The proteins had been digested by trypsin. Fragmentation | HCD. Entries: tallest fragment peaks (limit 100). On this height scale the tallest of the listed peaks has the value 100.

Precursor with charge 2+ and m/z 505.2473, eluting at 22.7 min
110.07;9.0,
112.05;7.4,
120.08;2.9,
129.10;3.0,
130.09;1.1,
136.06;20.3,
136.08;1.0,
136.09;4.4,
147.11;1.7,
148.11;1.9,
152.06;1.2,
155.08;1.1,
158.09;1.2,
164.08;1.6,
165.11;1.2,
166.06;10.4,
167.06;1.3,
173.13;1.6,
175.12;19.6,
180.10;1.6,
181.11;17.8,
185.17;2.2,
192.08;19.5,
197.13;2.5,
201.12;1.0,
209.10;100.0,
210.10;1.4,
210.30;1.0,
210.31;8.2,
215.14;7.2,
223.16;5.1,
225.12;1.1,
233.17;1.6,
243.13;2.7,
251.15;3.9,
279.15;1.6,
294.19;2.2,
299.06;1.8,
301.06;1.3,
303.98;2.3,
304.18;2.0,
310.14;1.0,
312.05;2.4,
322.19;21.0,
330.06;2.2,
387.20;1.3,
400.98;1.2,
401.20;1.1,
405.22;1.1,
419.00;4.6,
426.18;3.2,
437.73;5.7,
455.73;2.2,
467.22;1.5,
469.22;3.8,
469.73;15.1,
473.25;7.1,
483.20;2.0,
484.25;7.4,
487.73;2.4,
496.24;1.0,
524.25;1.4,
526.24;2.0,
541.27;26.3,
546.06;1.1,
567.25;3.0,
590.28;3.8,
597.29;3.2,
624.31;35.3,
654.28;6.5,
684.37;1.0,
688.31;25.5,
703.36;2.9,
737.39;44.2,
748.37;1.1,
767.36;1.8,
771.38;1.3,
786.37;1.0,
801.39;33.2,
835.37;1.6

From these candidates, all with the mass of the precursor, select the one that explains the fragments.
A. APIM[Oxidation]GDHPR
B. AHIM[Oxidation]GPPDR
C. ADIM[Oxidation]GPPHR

B, i.e. AHIM[Oxidation]GPPDR.

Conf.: 99%
Peaks accounted for:
mz,ion
110.07,Imm-H
155.08,GP internal
158.09,y1-NH3
175.12,y1
181.11,a2
209.10,b2
223.16,HI-CO internal
251.15,HI internal
294.19,a3
304.18,b3-H2O
310.14,PPD internal
322.19,b3
387.20,y3
401.20,y7++
405.22,b4-CH4SO
437.73,y8-CH4SO++
467.22,y4-NH3
469.22,b4
469.73,y8++
473.25,precursor-CH4SO++
484.25,y4
496.24,precursor-H2O++
524.25,y5-NH3
526.24,b5
541.27,y5
624.31,y6-CH4SO
688.31,y6
737.39,y7-CH4SO
771.38,b8-CH4SO
801.39,y7
835.37,b8